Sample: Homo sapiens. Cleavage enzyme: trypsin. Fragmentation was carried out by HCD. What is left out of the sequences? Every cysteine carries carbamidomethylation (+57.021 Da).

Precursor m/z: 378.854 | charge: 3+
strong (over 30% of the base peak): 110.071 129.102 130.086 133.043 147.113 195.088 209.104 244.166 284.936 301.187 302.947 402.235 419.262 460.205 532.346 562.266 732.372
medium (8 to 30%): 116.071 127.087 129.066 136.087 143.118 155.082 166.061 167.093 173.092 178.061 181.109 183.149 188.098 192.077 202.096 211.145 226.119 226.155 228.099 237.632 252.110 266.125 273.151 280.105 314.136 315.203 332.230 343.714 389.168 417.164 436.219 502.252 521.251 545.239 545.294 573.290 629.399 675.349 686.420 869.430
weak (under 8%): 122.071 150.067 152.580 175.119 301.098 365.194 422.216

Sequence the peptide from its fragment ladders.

The precursor's neutral mass is 1133.540 Da, given m/z 378.854 and charge 3+.

Series: y; read from: C-terminus; start: water plus a proton (19.018):
y1 147.113: +128.095 = K
y2 244.166: +97.053 = P
y3 301.187: +57.021 = G
y4 402.235: +101.048 = T
y5 562.266: +160.031 = C(+57.02)
y6 675.349: +113.083 = L/I
y7 732.372: +57.023 = G
y8 869.430: +137.058 = H
From the end of the y ladder to the whole peptide (MH+): 265.12 = a gap, perhaps H + Q

The b-ion series, read from the N-terminus, with a start of 1.007 (one proton):
b2 209.104: +208.097 = a gap, perhaps A + H
b3 266.125: +57.021 = G
b5 460.205: +194.080 = a gap, perhaps G + H
b6 573.290: +113.085 = L/I

Combined: (208.097 Da)GHGLCTGPK. These steps give only the mass of each gap. Mass does not tell L from I, so L stands for either.

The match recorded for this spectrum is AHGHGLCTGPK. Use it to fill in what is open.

- AH: calculated 208.096, observed 208.097
Calculated mass 1133.540 Da; observed 1133.540 Da.

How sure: 0.90
Alternative assignments: AHGHGICTGPK, 0.05
Assigned peaks (best match):
110.07	H immonium
129.10	y1-H2O
130.09	y1-NH3
133.04	C(cam) immonium
147.11	y1
181.11	a2
202.10	b4^2
209.10	b2
226.16	y2-H2O
244.17	y2
252.11	int(GHG)
266.13	b3
301.19	y3
365.19	int(GHGL)
389.17	int(HGHG)
402.24	y4
460.21	b5
545.24	y5-NH3
545.29	a6
562.27	y5
573.29	b6
675.35	y6
732.37	y7
869.43	y8